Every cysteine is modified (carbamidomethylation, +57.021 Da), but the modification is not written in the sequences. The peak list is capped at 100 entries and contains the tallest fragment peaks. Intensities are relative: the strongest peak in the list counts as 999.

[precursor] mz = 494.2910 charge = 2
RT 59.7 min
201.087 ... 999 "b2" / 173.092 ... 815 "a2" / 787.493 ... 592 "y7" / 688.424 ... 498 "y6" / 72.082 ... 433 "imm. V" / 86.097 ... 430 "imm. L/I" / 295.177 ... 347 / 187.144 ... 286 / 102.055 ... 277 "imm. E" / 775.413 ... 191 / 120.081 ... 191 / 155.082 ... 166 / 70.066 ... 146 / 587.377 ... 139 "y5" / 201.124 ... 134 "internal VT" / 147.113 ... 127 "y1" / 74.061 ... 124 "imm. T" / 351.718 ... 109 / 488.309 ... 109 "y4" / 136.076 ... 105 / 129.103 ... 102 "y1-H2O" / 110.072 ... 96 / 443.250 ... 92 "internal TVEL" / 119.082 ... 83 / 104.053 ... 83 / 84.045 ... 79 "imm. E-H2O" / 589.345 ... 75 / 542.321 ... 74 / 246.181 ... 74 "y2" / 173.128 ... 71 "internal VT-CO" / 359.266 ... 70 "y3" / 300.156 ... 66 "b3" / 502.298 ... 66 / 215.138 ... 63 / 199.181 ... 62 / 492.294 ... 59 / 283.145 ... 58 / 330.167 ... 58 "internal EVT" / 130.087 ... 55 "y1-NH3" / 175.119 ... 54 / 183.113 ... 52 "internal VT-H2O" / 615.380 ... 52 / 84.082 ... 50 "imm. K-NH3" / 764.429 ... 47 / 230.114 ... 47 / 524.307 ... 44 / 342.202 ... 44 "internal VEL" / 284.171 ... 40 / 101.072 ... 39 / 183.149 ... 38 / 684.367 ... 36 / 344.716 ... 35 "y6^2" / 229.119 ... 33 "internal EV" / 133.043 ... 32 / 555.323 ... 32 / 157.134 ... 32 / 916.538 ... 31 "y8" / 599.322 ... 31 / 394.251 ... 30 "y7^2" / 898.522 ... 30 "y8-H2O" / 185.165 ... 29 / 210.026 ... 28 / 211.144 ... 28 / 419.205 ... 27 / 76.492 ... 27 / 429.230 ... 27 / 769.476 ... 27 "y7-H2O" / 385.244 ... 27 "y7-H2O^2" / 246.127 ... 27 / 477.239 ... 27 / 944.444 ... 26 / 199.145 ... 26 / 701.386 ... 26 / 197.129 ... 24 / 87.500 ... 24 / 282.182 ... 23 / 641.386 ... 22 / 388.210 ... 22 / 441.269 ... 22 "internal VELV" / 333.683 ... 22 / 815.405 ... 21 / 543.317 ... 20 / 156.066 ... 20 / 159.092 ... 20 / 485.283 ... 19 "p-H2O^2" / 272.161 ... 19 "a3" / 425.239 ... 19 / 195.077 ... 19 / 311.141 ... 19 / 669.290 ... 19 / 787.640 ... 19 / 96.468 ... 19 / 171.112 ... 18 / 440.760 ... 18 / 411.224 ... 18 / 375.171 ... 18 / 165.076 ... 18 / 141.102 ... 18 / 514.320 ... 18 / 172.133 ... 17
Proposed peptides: {"AEVTVELVK": "very high"}
Formula: C44H78N10O15; Error: +2.7 ppm; Matched intensity: 62%; Organism: Pristionchus pacificus; Order not shown by the fragments: none

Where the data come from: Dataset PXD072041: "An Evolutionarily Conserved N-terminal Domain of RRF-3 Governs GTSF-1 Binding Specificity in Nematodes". Organisms in this study: Caenorhabditis briggsae and Pristionchus pacificus. Conditions of this sample: material: whole animals (gravid adults); genotype: wild type; treatment: IgG control (rabbit IgG); time: adult; extract: immunoprecipitation. Proteins were subjected to digestion with trypsin. Tandem mass spectra were obtained on Q Exactive Plus by means of HCD fragmentation.